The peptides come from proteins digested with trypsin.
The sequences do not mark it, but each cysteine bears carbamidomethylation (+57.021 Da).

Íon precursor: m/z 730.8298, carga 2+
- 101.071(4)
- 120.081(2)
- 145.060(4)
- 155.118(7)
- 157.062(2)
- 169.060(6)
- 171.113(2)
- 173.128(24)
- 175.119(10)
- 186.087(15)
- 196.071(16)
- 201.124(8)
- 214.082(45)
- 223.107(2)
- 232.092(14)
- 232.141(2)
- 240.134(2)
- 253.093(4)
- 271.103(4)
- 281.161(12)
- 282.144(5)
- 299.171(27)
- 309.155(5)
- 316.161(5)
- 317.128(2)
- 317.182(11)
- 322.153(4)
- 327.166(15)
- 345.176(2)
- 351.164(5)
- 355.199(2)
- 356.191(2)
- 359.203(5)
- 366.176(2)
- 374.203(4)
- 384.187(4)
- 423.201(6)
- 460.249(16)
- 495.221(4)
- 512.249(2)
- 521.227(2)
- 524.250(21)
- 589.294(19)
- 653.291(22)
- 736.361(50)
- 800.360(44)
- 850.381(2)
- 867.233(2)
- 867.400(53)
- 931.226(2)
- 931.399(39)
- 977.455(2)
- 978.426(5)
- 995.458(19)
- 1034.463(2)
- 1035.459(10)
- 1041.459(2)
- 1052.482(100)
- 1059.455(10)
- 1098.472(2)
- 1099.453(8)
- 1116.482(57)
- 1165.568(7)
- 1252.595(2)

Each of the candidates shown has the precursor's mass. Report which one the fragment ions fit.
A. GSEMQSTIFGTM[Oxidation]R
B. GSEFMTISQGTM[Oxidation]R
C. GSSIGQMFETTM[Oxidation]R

Final answer: C, GSSIGQMFETTM[Oxidation]R. Matched fragment ions of the b and y series: 4 for A, 4 for B and 12 for C.

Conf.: secure, 99%
Labelled peaks:
imm(Q): 101.071
imm(F): 120.081
b2+: 145.060
y1+: 175.119
b3-H2O+: 214.082
b3+: 232.092
internal IGQ: 299.171
internal GQM: 317.128
a4+: 317.182
y2+: 322.153
b4-H2O+: 327.166
b4+: 345.176
y3-CH4SO+: 359.203
b5-H2O+: 384.187
y3+: 423.201
y4-CH4SO+: 460.249
b6-H2O+: 512.249
y8-H2O++: 521.227
y4+: 524.250
y5-CH4SO+: 589.294
y5+: 653.291
y6-CH4SO+: 736.361
y6+: 800.360
y7-CH4SO+: 867.400
y7+: 931.399
y8-CH4SO+: 995.458
y9-CH4SO+: 1052.482
y8+: 1059.455
y9-H2O+: 1098.472
y9-NH3+: 1099.453
y9+: 1116.482
y10-CH4SO+: 1165.568
y11-CH4SO+: 1252.595